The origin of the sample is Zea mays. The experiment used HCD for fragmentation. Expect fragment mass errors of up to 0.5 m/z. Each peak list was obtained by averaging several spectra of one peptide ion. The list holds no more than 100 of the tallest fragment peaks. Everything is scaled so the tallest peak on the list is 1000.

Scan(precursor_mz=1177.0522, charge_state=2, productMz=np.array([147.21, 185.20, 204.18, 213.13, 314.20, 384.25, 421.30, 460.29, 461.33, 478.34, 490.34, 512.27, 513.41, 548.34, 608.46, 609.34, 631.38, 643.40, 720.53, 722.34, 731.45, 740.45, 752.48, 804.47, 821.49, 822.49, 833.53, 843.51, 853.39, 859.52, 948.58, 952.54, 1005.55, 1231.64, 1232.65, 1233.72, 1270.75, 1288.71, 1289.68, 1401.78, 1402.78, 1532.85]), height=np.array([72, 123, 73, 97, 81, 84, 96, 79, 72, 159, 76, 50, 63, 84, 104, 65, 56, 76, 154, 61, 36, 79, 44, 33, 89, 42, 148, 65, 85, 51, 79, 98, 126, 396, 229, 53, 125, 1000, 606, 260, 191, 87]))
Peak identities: {"147.21": "y1+", "478.34": "y4+", "720.53": "y6+", "833.53": "y7+", "948.58": "y8+", "1005.55": "y9+", "1231.64": "y11+", "1288.71": "y12+", "1401.78": "y13+", "1532.85": "y14+", "213.13": "b2+", "314.20": "b3+", "821.49": "b7+", "952.54": "b8+", "460.29": "y4-H2O+", "1270.75": "y12-H2O+", "384.25": "b4-NH3+", "643.40": "b6-H2O+", "804.47": "b7-NH3+", "185.20": "a2+", "822.49": "b7+ isotope", "1232.65": "y11+ isotope", "1289.68": "y12+ isotope", "1402.78": "y13+ isotope"}
Interpretation: IVTSMEC[Carbamidomethyl]MIGPEGDLLETTEK (almost certain)
Modified residues: carbamidomethylation on C7; Elemental formula: C98H165N23O37S3; Matched intensity: 79%